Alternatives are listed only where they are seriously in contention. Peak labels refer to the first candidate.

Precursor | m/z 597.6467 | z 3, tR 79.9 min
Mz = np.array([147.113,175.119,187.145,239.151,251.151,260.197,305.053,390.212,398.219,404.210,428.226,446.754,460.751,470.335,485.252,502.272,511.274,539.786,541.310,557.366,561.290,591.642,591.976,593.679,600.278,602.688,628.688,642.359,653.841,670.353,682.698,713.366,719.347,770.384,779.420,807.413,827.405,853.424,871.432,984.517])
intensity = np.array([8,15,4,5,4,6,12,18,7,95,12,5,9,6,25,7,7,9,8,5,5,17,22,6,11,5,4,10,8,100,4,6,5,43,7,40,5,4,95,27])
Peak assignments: 175.119 = y1 +R | 485.252 = y3 +FY | 600.278 = y4 +D | 713.366 = y5 +L | 770.384 = y6 +G | 871.432 = y7 +T | 984.517 = y8 +L | 561.290 = y9^2 +H | 428.226 = b3 +[Carbamidomethyl]-VRD | 541.310 = b4 +I | 670.353 = b5 +E | 807.413 = b6 +H | 404.210 = b6^2 | 460.751 = b7^2 +L | 511.274 = b8^2 +T | 539.786 = b9^2 +G | 653.841 = b11^2 +LD | 853.424 = y7-H2O | 502.272 = b8-H2O^2 | 642.359 = a5 | 779.420 = a6 | 591.642 = precursor-H2O^3 | 251.151 = int(HL) | 591.976 = precursor-H2O^3 13C
Likeliest peptide: [Carbamidomethyl]-VRDIEHLTGLDFYR
P(correct): 55%
Other possibilities: VRD[Carbamidomethyl]IEHLTGLDFYR - 15%
The site of the modification is ambiguous.
Observed mass: 1789.918 Da

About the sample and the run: In terms of species, the sample is from Mus musculus. Proteolysis: trypsin. Peptides were fragmented with HCD and the spectra were recorded on Q Exactive HF.